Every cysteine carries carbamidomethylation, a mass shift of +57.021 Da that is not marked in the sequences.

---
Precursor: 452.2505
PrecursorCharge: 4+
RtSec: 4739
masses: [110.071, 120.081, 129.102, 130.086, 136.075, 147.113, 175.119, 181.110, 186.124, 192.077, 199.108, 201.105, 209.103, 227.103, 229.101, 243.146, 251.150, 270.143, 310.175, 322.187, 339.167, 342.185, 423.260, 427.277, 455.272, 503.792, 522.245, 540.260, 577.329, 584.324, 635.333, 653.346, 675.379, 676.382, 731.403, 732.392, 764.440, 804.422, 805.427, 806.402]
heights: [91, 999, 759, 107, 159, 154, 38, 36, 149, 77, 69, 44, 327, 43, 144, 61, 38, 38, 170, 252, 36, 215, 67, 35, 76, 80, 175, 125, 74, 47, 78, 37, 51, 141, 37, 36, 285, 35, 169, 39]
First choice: AHLMSLFGGKPMIIYK
Confidence: very high
Modified residues: none; Calculated monoisotopic mass: 1804.9732 Da; Mass error: -0.2 ppm; Explained intensity: 84%; Backbone bonds with an ion: 9 of 15; From protein: Gelsolin (GSN, P06396); Protein's organism: Homo sapiens; Precursor neutral mass: 1804.973 Da; Order not shown by the fragments: A1-H2, M4-S5, G8-K10, P11-I13
Fragment ions:
y1+	147.113
y2+	310.175
y3+	423.260
y6+	764.440
y9++	503.792
y10++	577.329
b2+	209.103
b3+	322.187
b5+	540.260
b6+	653.346
y1-H2O+	129.102
y1-NH3+	130.086
b5-H2O+	522.245
b6-H2O+	635.333
a2+	181.110
internal-GK	186.124
internal-PM-CO	201.105
internal-PM	229.101
internal-GGK	243.146
internal-HL	251.150
internal-PMI	342.185
internal-PMII	455.272
imm(H)	110.071
imm(F)	120.081
imm(Y)	136.075

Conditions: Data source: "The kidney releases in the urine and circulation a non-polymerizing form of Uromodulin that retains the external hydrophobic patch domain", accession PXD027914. Sampled organism(s): Homo sapiens. The proteins were cleaved with trypsin. Tandem mass spectra were obtained by HCD.